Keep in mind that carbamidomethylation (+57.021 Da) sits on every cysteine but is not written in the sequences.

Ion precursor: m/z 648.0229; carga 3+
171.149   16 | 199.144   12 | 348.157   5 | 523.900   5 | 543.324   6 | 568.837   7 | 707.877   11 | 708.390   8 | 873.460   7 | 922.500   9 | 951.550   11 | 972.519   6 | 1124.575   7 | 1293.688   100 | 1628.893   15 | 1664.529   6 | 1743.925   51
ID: VVDTLYDGKLGHWLAVR
Confidence: very likely
Elemental formula: C90H140N24O24; Calculated mass: 1941.0472 Da; Matched intensity: 43%; Taxon: Mus musculus; Observed mass: 1941.047 Da; Residues the ladder does not order: T4-L5, Y6-D7, G8-K9, L10-R17
Peaks accounted for:
1743.93,y15
171.15,a2
1628.89,y14
199.14,b2
707.88,y12(2+)
951.55,y8
568.84,y10(2+)

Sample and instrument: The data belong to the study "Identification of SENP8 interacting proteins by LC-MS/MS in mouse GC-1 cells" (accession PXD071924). Sample source (organism): Mus musculus. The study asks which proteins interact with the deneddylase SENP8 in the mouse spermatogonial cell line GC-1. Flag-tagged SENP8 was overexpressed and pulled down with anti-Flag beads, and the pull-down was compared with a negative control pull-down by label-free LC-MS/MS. Sample conditions: strain: GC-1 spermatogonial cell line; material: cell lysate; genotype: Flag-SENP8 overexpression; extract: anti-Flag immunoprecipitation, in-gel digest. The sample was digested using trypsin. For these measurements the instrument was Orbitrap Fusion Lumos. These are deconvoluted peaks, so an ion of higher charge, the precursor included, can appear at its 1+ m/z.